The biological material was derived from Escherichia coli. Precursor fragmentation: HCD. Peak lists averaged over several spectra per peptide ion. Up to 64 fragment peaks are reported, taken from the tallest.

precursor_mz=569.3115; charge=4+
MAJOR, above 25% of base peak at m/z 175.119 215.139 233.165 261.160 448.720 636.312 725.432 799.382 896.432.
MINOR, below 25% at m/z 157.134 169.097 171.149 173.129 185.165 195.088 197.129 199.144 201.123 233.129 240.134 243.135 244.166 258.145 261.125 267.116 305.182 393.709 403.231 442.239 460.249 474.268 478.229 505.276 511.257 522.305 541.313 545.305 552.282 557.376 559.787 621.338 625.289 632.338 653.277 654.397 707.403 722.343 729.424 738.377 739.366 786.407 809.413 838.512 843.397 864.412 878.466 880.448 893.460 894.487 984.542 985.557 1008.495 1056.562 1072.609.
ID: FLAATNNKENVSFIALVHSAK (confident)
Molecular formula: C103H164N28O30
Monoisotopic mass: 2273.2168 Da
Share of listed intensity explained: 29%
Backbone bonds with an ion: 11 of 20
Protein match: Putative glycosyltransferase WbbK (wbbK, P37751)
Species: Escherichia coli
What each peak is:
- 305.182: y(3)
- 442.239: y(4)
- 541.313: y(5)
- 654.397: y(6)
- 725.432: y(7)
- 838.512: y(8)
- 985.557: y(9)
- 1072.609: y(10)
- 261.160: b(2)
- 403.231: b(4)
- 552.282: b(10)^2
- 201.123: y(2)-17
- 707.403: y(7)-18
- 636.312: b(12)-18^2
- 233.165: a(2)